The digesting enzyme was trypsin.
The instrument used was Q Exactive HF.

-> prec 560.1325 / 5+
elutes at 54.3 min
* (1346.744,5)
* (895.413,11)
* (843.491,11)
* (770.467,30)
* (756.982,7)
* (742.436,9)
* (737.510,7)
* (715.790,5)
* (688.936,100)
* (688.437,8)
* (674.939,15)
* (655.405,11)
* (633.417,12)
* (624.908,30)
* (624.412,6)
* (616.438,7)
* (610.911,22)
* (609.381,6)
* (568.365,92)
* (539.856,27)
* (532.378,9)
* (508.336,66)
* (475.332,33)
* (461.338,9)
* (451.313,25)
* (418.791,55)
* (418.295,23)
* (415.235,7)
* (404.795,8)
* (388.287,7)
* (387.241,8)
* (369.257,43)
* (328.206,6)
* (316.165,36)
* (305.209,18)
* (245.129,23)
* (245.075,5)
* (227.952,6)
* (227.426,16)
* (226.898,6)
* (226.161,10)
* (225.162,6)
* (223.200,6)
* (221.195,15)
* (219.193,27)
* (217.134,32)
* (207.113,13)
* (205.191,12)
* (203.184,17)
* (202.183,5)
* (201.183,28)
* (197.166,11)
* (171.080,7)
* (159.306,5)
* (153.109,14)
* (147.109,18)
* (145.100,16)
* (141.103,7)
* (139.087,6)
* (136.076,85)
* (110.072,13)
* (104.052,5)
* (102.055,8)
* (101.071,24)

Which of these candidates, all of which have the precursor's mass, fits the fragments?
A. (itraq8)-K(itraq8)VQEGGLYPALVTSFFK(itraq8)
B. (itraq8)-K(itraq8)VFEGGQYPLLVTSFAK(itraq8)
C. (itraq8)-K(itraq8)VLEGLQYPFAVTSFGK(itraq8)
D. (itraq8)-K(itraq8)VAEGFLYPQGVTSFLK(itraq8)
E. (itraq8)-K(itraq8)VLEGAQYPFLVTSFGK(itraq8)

C = (itraq8)-K(itraq8)VLEGLQYPFAVTSFGK(itraq8).

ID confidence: near certain
Identified fragments: 451.31 (y1), 226.16 (y1 2+), 508.34 (y2), 655.41 (y3), 328.21 (y3 2+), 742.44 (y4), 843.49 (y5), 737.51 (b1), 369.26 (b1 2+), 418.79 (b2 2+), 475.33 (b3 2+), 539.86 (b4 2+), 568.37 (b5 2+), 624.91 (b6 2+), 688.94 (b7 2+), 770.47 (b8 2+), 217.13 (int. PF-CO), 245.13 (int. PF), 316.17 (int. PFA), 415.24 (int. PFAV), 101.07 (imm(Q)), 102.06 (imm(E)), 136.08 (imm(Y)), 305.21 (whole tag)